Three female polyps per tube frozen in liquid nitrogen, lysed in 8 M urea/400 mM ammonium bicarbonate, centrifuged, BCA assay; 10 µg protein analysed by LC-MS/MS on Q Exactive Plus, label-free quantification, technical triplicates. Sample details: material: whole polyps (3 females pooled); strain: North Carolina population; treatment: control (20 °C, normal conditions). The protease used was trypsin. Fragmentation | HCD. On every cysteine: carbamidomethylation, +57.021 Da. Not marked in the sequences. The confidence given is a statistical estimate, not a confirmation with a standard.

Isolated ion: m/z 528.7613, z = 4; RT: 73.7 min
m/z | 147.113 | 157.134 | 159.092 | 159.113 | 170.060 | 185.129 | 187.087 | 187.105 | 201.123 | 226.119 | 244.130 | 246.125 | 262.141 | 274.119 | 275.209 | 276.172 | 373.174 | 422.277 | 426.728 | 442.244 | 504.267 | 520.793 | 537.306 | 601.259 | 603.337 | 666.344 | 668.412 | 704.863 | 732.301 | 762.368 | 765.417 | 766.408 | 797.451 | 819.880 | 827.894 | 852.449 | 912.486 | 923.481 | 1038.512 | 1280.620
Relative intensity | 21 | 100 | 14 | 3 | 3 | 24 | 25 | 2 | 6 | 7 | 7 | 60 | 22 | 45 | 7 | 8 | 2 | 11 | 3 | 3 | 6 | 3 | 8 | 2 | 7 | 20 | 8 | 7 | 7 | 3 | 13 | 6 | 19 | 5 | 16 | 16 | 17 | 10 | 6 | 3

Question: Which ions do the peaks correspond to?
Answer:
147.113  y(1) +K
275.209  y(2) +K
422.277  y(3) +F
537.306  y(4) +D
666.344  y(5) +E
765.417  y(6) +V
852.449  y(7) +S
426.728  y(7)++
923.481  y(8) +A
1038.512  y(9) +D
1280.620  y(11) +NQ
704.863  y(12)++ +K
762.368  y(13)++ +D
827.894  y(14)++ +M
185.129  b(2) +AI
157.134  a(2)
201.123  internal IS
244.130  internal DK
246.125  internal SW-CO
274.119  internal SW
276.172  internal FK
373.174  internal DASV
159.092  immonium W

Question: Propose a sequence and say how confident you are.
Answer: AISWMDKNQDASVEDFKK
Confidence: 0.99